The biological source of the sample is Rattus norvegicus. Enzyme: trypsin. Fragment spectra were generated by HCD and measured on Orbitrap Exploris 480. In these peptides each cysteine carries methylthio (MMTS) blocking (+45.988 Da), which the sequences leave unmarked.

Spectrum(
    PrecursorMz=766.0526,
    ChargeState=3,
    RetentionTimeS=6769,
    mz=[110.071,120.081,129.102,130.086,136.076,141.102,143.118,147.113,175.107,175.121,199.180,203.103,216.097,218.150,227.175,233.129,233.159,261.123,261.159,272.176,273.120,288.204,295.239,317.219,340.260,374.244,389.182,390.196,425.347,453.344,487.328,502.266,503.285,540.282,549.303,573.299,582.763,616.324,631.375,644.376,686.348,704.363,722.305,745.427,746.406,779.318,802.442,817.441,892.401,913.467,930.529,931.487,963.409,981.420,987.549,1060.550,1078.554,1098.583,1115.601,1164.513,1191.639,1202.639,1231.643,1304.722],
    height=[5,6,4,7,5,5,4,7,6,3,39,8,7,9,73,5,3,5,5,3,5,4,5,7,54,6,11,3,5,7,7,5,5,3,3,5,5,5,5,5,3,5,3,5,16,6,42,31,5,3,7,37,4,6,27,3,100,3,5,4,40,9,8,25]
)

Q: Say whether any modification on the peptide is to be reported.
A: None.

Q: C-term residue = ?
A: Lysine (K)

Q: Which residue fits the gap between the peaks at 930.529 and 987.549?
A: The gap comes to 57.020. The residue that fits is glycine (G), residue mass 57.021.

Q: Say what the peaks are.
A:
y(1)-H2O: 129.102
y(1)-NH3: 130.086
imm(Y): 136.076
y(1): 147.113
a(2): 175.107
b(2): 203.103
y(2): 218.150
internal SQG: 273.120
y(3): 317.219
internal PYQ: 389.182
internal PYQI: 502.266
y(11)-H2O++: 549.303
y(6): 631.375
b(6)-H2O: 686.348
b(6): 704.363
internal PYQIAC: 722.305
y(7): 746.406
y(8): 817.441
y(9): 930.529
b(9)-H2O: 963.409
b(9): 981.420
y(10): 987.549
y(11)-NH3: 1098.583
y(11): 1115.601
b(11)-NH3: 1164.513
y(12): 1202.639

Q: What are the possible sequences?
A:
1. TTPYQIACGISQGLADNTVVAK (99%)
Likely also present: ILLIFEGTNEILR/2 at m/z 765.95, with y(1) 175.121, b(2) 227.175, y(2) 288.204, b(3) 340.260, b(4) 453.344, y(5) 644.376, y(7) 802.442, y(8) 931.487, y(9) 1078.554, y(10) 1191.639, y(11) 1304.722